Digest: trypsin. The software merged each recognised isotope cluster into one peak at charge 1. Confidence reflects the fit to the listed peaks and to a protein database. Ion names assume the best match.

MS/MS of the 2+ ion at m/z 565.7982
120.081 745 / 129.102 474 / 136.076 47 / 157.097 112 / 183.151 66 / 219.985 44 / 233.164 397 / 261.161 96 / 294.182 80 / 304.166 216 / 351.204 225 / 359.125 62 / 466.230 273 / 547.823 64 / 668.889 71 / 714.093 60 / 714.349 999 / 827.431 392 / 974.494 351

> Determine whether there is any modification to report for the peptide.
Yes. Reportable: deamidation on N7.

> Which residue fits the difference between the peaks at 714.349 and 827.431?
The interval measures 113.082 and matches leucine or isoleucine (L/I), residue mass 113.084.

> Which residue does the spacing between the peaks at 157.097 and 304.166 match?
They sit 147.069 apart, and that matches phenylalanine (F) (residue mass 147.068).

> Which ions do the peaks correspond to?
y2 294.182
y3 351.204
y4 466.230
y6 714.349
y7 827.431
y8 974.494
b2 157.097
b3 304.166
a2 129.102
internal FL-CO 233.164
internal FL 261.161
imm F 120.081

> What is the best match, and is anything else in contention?
1. GVFLFTN(deam)GFK - firm